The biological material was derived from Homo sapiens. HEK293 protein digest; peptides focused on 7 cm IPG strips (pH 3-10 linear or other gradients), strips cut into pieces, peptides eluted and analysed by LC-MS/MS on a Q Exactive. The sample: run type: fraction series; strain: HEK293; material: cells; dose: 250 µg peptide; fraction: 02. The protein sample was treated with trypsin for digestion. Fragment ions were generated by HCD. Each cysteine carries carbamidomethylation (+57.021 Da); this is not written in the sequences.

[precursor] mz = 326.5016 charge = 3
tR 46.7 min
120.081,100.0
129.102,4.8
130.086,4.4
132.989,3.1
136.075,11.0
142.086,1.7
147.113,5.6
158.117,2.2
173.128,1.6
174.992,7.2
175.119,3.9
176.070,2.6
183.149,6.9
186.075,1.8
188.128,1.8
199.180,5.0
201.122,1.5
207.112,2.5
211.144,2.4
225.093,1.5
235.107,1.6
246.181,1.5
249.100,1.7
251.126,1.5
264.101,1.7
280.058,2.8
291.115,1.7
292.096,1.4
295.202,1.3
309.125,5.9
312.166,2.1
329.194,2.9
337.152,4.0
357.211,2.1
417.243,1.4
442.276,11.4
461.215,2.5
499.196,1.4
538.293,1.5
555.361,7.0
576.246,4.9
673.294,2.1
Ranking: {"FCN[+0.9840]LIGPR": "weak, 55%", "FCNLIGPR isolated at M+1": "very weak, 20%"}
The 1 Da shift has two readings: isotope or deamidation.
Interpreted peaks for the leading candidate: 120.081: immonium F, 175.119: y1+, 312.166: y3-NH3+, 329.194: y3+, 442.276: y4+, 555.361: y5+